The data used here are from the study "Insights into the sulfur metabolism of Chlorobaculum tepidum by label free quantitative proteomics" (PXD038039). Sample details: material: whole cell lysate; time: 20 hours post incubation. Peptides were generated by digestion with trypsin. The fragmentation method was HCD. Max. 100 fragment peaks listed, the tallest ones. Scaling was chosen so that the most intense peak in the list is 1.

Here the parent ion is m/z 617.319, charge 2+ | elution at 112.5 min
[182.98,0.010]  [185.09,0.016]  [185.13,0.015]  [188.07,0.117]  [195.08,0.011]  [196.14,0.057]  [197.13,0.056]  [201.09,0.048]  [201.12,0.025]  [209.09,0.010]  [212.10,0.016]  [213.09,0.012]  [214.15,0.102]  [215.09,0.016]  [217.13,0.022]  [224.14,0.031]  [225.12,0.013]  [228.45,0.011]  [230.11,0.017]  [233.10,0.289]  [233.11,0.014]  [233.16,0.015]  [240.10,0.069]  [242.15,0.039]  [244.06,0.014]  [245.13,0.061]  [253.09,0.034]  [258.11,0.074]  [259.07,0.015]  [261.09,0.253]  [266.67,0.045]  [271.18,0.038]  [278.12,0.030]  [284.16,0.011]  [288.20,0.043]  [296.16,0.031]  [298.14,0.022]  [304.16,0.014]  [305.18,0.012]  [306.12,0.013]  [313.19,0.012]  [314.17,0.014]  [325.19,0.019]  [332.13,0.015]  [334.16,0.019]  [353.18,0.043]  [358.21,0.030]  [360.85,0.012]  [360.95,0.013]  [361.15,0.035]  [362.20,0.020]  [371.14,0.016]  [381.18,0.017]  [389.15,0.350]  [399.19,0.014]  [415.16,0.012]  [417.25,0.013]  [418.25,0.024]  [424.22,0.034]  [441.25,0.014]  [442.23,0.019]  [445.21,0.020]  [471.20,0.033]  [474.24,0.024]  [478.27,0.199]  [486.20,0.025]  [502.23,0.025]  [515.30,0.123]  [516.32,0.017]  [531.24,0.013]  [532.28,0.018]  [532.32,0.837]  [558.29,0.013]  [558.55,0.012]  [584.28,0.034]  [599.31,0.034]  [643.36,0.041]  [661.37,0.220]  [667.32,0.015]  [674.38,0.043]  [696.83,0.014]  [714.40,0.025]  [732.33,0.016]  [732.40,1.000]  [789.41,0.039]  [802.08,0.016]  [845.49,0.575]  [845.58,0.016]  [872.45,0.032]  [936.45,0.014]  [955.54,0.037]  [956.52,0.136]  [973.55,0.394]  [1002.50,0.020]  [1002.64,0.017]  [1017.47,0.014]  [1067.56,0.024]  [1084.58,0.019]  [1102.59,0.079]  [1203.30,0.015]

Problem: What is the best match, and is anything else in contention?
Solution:
1. MEQIAEPFIR	99%

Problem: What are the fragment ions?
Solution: 185.13 internal IA, 201.09 internal AE, 214.15 internal QI-28, 217.13 internal PF-28, 230.11 internal EQ-28, 233.10 a2, 240.10 internal EQ-18, 242.15 internal QI, 245.13 internal PF, 258.11 internal EQ, 261.09 b2, 271.18 y2-17, 288.20 y2, 296.16 internal IAE-18, 298.14 internal AEP, 313.19 internal QIA, 314.17 internal IAE, 358.21 internal PFI, 361.15 a3, 371.14 b3-18, 389.15 b3, 418.25 y3-17, 442.23 internal EQIA, 445.21 internal AEPF, 474.24 a4, 478.27 y8-18^2, 502.23 b4, 515.30 y4-17, 532.32 y4, 643.36 y5-18, 661.37 y5, 714.40 y6-18, 732.40 y6, 845.49 y7, 955.54 y8-18, 956.52 y8-17, 973.55 y8, 1084.58 y9-18, 1102.59 y9
Probably co-isolated: HDAFLTTQM[+15.9949]DGTVIER (3+), giving 253.09 b2, 304.16 y2, 417.25 y3, 471.20 b4, 516.32 y4, 584.28 b5, 674.38 y6, 789.41 y7